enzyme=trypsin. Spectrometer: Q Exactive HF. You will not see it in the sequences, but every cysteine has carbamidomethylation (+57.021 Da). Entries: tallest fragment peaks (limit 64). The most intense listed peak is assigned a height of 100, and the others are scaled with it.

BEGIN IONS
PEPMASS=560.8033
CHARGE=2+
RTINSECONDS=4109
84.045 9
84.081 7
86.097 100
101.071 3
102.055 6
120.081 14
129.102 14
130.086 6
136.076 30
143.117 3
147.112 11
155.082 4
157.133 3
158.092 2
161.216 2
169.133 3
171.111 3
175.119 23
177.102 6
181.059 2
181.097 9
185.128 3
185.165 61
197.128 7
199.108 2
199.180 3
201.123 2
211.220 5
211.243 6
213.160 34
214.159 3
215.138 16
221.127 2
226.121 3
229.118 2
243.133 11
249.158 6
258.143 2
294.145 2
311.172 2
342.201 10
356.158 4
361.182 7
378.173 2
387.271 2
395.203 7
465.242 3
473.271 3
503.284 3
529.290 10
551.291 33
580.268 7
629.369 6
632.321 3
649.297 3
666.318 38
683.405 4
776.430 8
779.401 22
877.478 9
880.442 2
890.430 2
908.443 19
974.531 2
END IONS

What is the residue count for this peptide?
Peptide length = 10 residues.

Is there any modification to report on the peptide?
Yes; deamidation on N5.

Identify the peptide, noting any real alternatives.
VLEIN(deam)GVGYR
Match probability: 0.99

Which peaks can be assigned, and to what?
175.119: y1, 395.203: y3, 551.291: y5, 666.318: y6, 779.401: y7, 908.443: y8, 213.160: b2, 342.201: b3, 158.092: y1-NH3, 378.173: y3-NH3, 649.297: y6-NH3, 890.430: y8-H2O, 185.165: a2, 201.123: internal IN(deam)-CO, 215.138: internal LE-CO, 229.118: internal IN(deam), 243.133: internal LE, 84.045: imm E-H2O, 86.097: imm L/I, 102.055: imm E, 136.076: imm Y

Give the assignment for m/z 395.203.
What appears at m/z 395.203 is y3, namely the last 3 residues (GYR), charge 1+.

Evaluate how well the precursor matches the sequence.
Calculated m/z 560.8035 implies an error of -0.3 ppm.